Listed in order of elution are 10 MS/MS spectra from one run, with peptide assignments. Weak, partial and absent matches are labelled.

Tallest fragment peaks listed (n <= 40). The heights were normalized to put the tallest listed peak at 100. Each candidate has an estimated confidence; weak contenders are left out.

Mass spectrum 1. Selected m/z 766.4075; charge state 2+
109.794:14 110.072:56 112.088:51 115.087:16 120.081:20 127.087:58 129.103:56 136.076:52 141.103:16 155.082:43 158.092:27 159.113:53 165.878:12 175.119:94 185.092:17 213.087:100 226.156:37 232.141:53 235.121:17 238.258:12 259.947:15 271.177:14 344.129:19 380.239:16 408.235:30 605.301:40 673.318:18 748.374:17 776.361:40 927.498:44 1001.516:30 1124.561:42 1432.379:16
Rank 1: GPPRPPPLDSQTNR
Probability: 0.85
Other possibilities: other, 0.15
Annotation: {"112.088": "imm. R-17", "127.087": "a2", "155.082": "b2", "158.092": "y1-17", "175.119": "y1", "380.239": "a4", "408.235": "b4", "605.301": "y5", "927.498": "b9", "1124.561": "y10"}

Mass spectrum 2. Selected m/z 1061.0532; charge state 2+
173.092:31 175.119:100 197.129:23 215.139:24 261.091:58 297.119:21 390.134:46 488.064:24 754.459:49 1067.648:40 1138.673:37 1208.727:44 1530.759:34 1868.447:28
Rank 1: MEELAAEHAAALQPVIAQAR as its M+2 isotope
Probability: 0.75
Other possibilities: MEELAAEHAAALQ[+0.9840]PVIAQAR as its M+1 isotope, 0.15
Deamidation and a 13C precursor both add about 1 Da.
Annotation under the best match: {"175.119": "y1", "197.129": "internal PV", "261.091": "b2", "390.134": "b3", "754.459": "y7", "1208.727": "y12"}

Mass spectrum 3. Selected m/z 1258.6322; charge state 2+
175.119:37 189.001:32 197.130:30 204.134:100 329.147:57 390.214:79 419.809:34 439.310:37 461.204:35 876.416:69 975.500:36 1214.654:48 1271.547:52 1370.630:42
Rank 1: SGTTVNEGSGHMLVVAVGVNSEWGK as its M+1 isotope
Probability: 0.90
Annotation: {"204.134": "y2", "329.147": "b4-18", "390.214": "y3", "876.416": "y8", "975.500": "y9", "1271.547": "b13", "1370.630": "b14"}

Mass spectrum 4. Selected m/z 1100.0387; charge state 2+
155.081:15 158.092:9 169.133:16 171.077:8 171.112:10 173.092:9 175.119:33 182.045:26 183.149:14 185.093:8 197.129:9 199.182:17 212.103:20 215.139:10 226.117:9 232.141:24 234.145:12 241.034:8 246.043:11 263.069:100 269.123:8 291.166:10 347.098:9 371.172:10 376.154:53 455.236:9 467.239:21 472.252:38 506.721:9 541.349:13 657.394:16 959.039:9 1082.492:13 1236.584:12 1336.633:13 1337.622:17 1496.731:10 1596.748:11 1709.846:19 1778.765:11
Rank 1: DM[+15.9949]LILTSATGGEYQ[+0.9840]C[+57.0215]PLVGR as its M+1 isotope
Probability: 0.80
Other possibilities: DM[+15.9949]LILTSATGGEYQC[+57.0215]PLVGR as its M+2 isotope, 0.05; other, 0.15
Deamidation and a 13C precursor both add about 1 Da.
Annotation under the best match: {"155.081": "internal AT-18", "158.092": "y1-17", "173.092": "internal AT", "175.119": "y1", "197.129": "internal LT-18", "215.139": "internal LT", "232.141": "y2", "263.069": "b2", "376.154": "b3", "541.349": "y5", "1236.584": "y11", "1337.622": "y12", "1596.748": "y15", "1709.846": "y16"}

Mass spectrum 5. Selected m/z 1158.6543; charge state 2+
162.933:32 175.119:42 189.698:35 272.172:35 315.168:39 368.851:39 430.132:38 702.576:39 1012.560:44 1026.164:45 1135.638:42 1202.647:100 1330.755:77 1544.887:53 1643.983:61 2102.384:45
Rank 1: TAIGAASTVTIKPTFVSAVATGPR
Probability: 0.60
Other possibilities: other, 0.40
Annotation: {"175.119": "y1", "272.172": "y2", "1202.647": "y12", "1330.755": "y13", "1544.887": "y15"}

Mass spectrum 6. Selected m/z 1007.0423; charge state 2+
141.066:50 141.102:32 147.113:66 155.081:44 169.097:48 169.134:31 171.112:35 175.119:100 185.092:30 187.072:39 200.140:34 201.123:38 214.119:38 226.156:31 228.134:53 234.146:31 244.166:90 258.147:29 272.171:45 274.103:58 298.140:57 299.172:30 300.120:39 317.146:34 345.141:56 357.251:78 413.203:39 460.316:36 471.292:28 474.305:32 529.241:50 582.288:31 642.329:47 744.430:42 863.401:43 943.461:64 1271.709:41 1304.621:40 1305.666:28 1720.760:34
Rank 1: GTDAVNIAAANSLAATTNPLK
Probability: 0.85
Other possibilities: other, 0.15
Annotation: {"141.066": "b2-18", "147.113": "y1", "214.119": "internal AAA", "274.103": "b3", "299.172": "internal NIA", "317.146": "a4", "345.141": "b4", "357.251": "y3", "471.292": "y4", "744.430": "y7", "1271.709": "y13"}

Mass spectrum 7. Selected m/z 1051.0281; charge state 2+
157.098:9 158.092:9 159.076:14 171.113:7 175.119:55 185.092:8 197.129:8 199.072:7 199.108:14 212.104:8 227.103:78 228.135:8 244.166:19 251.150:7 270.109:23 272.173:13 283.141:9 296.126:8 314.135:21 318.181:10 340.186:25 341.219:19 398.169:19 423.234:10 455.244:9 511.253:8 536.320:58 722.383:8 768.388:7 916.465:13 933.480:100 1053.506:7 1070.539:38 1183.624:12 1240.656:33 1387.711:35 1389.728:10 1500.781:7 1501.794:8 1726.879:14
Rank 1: GTESPEIFGLHPNADITFR
Probability: 0.99
Annotation: {"157.098": "internal SP-28", "158.092": "y1-17", "159.076": "b2", "171.113": "internal GL", "175.119": "y1", "185.092": "internal SP", "199.108": "internal PE-28", "212.104": "internal PN", "227.103": "internal PE", "251.150": "internal LH", "270.109": "b3-18", "283.141": "internal PNA", "296.126": "internal ESP-18", "314.135": "internal ESP", "318.181": "internal IFG", "340.186": "internal PEI", "398.169": "internal PNAD", "423.234": "y3", "511.253": "internal PNADI", "536.320": "y4", "722.383": "y6", "933.480": "y8", "1053.506": "y9-17", "1070.539": "y9", "1183.624": "y10", "1387.711": "y12", "1726.879": "y15"}

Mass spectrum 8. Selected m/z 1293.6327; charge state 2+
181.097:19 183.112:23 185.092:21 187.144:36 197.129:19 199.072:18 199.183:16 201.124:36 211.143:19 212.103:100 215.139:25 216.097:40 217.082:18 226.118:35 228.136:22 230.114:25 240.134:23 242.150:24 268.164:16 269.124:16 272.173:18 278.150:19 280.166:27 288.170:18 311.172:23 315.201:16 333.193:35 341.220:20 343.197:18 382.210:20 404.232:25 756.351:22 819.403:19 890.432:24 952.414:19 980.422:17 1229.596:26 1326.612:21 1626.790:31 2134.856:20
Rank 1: ASALGASDTWADLAEHVAANTEAWK as its M+1 isotope
Probability: 0.90
Annotation: {"212.103": "b3-18", "216.097": "internal GAS", "230.114": "b3", "242.150": "internal ALG", "315.201": "a4", "333.193": "y2", "343.197": "b4", "382.210": "b5-18", "404.232": "y3", "756.351": "b9-18", "819.403": "y7", "890.432": "y8"}

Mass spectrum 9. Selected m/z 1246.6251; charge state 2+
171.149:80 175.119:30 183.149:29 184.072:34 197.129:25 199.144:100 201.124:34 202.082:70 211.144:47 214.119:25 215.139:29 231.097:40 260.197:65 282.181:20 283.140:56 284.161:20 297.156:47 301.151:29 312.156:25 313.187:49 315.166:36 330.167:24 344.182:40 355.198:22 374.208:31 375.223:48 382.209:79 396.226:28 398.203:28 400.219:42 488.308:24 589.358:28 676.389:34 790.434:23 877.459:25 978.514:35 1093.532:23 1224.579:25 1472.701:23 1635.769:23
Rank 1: VVNSITELYTFMDTSNSTLDLK as its M+1 isotope
Probability: 0.99
Annotation: {"171.149": "a2", "184.072": "internal NS-18", "197.129": "internal IT-18", "199.144": "b2", "201.124": "internal SI", "202.082": "internal NS", "214.119": "internal VN", "215.139": "internal IT", "231.097": "internal TE", "260.197": "y2", "283.140": "internal VNS-18", "297.156": "internal NSI-18", "301.151": "internal VNS", "312.156": "internal TLD-18", "313.187": "b3", "315.166": "internal NSI", "330.167": "internal TLD", "344.182": "internal ITE", "375.223": "y3", "382.209": "b4-18", "400.219": "b4", "488.308": "y4", "589.358": "y5", "676.389": "y6", "790.434": "y7", "877.459": "y8", "978.514": "y9", "1093.532": "y10", "1224.579": "y11", "1472.701": "y13", "1635.769": "y14"}

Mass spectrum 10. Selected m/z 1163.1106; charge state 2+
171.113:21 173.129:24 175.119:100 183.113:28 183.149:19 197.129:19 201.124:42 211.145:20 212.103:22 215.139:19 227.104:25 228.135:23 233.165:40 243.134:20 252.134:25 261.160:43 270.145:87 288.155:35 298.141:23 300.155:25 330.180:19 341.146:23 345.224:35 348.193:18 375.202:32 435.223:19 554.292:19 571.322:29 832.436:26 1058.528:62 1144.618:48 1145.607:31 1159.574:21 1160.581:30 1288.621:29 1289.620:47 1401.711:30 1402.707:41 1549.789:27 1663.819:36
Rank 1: ISSLFLN[+0.9840]FIETPEFNPEAVR as its M+1 isotope
Probability: 0.65
Other possibilities: ISSLFLNFIETPEFNPEAVR as its M+2 isotope, 0.25
Deamidation and a 13C precursor both add about 1 Da.
Annotation under the best match: {"171.113": "internal AV", "173.129": "a2", "175.119": "y1", "183.113": "b2-18", "201.124": "b2", "212.103": "internal NP", "215.139": "internal IE-28", "227.104": "internal PE", "233.165": "internal LF-28", "243.134": "internal IE", "261.160": "internal LF", "270.145": "b3-18", "288.155": "b3", "298.141": "internal PEA", "300.155": "internal EAV", "330.180": "internal SLF-18", "341.146": "internal NPE", "345.224": "y3", "348.193": "internal SLF", "435.223": "internal SSLF", "554.292": "y5-17", "571.322": "y5", "832.436": "y7", "1058.528": "y9", "1159.574": "y10", "1160.581": "y10 isotope", "1288.621": "y11", "1289.620": "y11 isotope", "1401.711": "y12", "1402.707": "y12 isotope", "1663.819": "y14"}

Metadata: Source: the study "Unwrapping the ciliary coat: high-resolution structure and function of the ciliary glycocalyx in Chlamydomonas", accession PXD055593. The material is from Chlamydomonas reinhardtii. Recorded for this sample: strain: M32; genotype: wild type; material: isolated cilia. The sample was digested using trypsin. MS instrument: Q Exactive HF | fragmentation: HCD.